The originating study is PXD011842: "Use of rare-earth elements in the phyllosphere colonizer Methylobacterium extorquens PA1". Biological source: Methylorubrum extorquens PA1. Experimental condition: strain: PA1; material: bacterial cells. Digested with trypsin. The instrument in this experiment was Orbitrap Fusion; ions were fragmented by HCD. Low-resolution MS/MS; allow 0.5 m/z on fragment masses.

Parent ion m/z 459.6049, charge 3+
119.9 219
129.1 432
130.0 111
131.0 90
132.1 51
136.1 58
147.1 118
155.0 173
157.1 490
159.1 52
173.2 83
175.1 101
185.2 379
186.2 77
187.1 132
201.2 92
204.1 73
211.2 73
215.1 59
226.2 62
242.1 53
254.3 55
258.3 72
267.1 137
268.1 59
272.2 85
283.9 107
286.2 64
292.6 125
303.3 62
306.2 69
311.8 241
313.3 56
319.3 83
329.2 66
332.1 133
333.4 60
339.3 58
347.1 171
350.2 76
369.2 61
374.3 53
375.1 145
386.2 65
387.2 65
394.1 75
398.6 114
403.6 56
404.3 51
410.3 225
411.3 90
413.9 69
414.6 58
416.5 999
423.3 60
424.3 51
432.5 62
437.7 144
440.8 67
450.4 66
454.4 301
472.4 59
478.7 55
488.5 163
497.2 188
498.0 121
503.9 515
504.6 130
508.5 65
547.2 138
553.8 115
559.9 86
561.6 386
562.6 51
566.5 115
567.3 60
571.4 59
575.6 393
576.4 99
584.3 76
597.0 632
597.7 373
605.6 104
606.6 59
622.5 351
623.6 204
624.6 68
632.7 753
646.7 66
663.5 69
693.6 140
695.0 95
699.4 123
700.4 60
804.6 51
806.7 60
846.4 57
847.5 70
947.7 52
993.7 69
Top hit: IAADVTLAPPRPR - 0.99
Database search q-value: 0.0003 | Measured neutral mass: 1375.793 Da | Order not fixed by the main ion series: P9-R11
Fragment matches:
175.1  y1
272.2  y2
622.5  y5
311.8  y5^2+
693.6  y6
347.1  y6^2+
806.7  y7
454.4  y8^2+
503.9  y9^2+
561.6  y10^2+
597.0  y11^2+
398.6  y11^3+
632.7  y12^2+
185.2  b2
571.4  b6
553.8  b11^2+
410.3  y3-H2O
157.1  a2 or y1-H2O